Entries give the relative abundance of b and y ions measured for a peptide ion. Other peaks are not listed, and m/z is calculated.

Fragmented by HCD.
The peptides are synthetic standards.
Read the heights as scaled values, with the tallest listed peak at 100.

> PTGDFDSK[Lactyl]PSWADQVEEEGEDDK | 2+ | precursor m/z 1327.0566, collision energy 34
147.113: 19.5 y1
199.108: 23.6 b2
256.129: 12.7 b3
262.140: 47.5 y2
371.156: 93.1 b4
377.167: 21.0 y3
506.209: 14.0 y4
518.225: 29.6 b5
563.231: 63.5 y5
633.251: 94.6 b6
692.273: 27.6 y6
720.284: 23.8 b7
821.316: 38.9 y7
920.400: 36.5 b8
950.359: 59.8 y8
1049.427: 35.6 y9
1104.484: 7.4 b10
1177.485: 31.1 y10
1292.512: 42.5 y11
1363.550: 44.7 y12
1549.629: 16.2 y13
1636.661: 8.2 y14
1733.714: 100.0 y15

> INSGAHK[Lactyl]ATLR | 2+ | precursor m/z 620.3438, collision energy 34
175.119: 28.9 y1
228.134: 31.1 b2
389.251: 12.4 y3
399.235: 34.7 y6^2
460.288: 47.9 y4
463.264: 31.5 y8^2
506.780: 59.1 y9^2
563.802: 74.4 y10^2
660.404: 72.6 y5
797.463: 58.2 y6
868.500: 19.8 y7
925.521: 48.0 y8
1012.553: 100.0 y9
1126.596: 18.7 y10

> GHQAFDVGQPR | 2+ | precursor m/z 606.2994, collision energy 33
175.119: 4.7 y1
195.088: 100.0 b2
272.172: 10.4 y2
323.146: 32.1 b3
394.183: 11.2 b4
400.230: 1.7 y3
457.252: 14.1 y4
541.252: 2.6 b5
556.320: 43.8 y5
577.789: 5.5 y10^2
656.279: 3.3 b6
671.347: 17.7 y6
755.347: 1.9 b7
812.369: 1.2 b8
818.416: 34.4 y7
889.453: 64.4 y8
940.427: 0.5 b9
1017.511: 63.6 y9

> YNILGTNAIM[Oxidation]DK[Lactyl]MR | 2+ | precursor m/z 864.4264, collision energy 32
175.119: 27.5 y1
278.114: 100.0 b2
306.159: 6.3 y2
391.198: 45.4 b3
504.282: 2.6 b4
506.276: 10.2 y3
561.303: 0.5 b5
621.302: 4.5 y4
662.351: 1.6 b6
669.331: 2.6 y11^2
768.338: 7.5 y5
847.431: 12.6 b8
881.422: 6.2 y6
952.459: 11.8 y7
1066.502: 11.0 y8
1167.550: 17.2 y9
1224.571: 26.7 y10
1337.655: 10.1 y11
1450.739: 3.8 y12

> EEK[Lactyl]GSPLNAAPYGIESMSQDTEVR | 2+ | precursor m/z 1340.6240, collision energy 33
175.119: 8.9 y1
274.187: 11.8 y2
459.209: 7.8 b3
504.278: 21.3 y4
814.894: 4.4 b15^2
834.395: 15.1 y7
1052.468: 18.8 y9
1181.510: 20.6 y10
1294.594: 7.2 y11
1351.616: 14.4 y12
1611.732: 100.0 y14
1682.769: 18.2 y15
1753.806: 10.5 y16
1867.849: 4.9 y17

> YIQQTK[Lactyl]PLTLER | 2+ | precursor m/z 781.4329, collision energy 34
175.119: 75.2 y1
277.155: 18.2 b2
304.162: 9.7 y2
405.213: 18.2 b3
417.246: 11.2 y3
518.293: 18.2 y4
728.430: 100.0 y6
928.546: 27.8 y7
931.488: 5.5 b7
1029.594: 32.0 y8
1157.652: 17.8 y9
1285.711: 11.5 y10

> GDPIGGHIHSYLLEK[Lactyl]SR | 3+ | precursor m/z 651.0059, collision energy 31
173.056: 100.0 b2
175.119: 57.6 y1
262.151: 14.4 y2
270.108: 9.8 b3
352.701: 1.7 y5^2
383.193: 3.0 b4
440.214: 11.5 b5
462.267: 19.2 y3
497.235: 1.3 b6
534.290: 0.3 y8^2
567.770: 2.1 b11^2
591.310: 13.9 y4
602.820: 3.9 y9^2
624.312: 2.4 b12^2
659.362: 7.5 y10^2
704.394: 18.4 y5
727.891: 5.0 y11^2
756.402: 3.3 y12^2
784.913: 41.8 y13^2
817.478: 11.5 y6
841.455: 26.6 y14^2
884.437: 1.7 b9
889.981: 9.0 y15^2
971.469: 0.8 b10
980.541: 11.7 y7
1067.573: 10.6 y8
1204.632: 7.8 y9
1317.716: 3.5 y10
1360.701: 0.4 b13
1511.797: 0.3 y12